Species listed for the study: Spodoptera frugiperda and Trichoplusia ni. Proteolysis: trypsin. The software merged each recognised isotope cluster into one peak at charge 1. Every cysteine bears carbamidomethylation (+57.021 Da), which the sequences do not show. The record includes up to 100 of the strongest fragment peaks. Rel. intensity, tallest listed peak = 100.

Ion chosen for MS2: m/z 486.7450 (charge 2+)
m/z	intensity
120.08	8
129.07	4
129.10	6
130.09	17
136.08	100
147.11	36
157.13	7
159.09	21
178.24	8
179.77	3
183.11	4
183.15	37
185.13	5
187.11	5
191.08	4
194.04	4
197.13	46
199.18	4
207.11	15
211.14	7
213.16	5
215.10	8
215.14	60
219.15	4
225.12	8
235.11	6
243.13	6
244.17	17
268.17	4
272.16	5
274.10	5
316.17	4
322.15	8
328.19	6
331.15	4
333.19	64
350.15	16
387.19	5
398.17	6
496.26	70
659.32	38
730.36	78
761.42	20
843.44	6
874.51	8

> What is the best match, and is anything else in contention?
ELAYYWK, probability 99%

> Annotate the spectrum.
- y1+, 147.11
- y2+, 333.19
- y3+, 496.26
- y4+, 659.32
- y5+, 730.36
- y6+, 843.44
- b2+, 243.13
- y1-H2O+, 129.10
- y1-NH3+, 130.09
- y2-NH3+, 316.17
- b2-H2O+, 225.12
- a2+, 215.14
- internal LA-CO, 157.13
- internal LA, 185.13
- internal AY-CO, 207.11
- internal AY, 235.11
- internal YW-CO, 322.15
- internal YW, 350.15
- internal AYY, 398.17
- Imm-Y, 136.08
- Imm-W, 159.09

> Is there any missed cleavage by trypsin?
Missed sites: 0.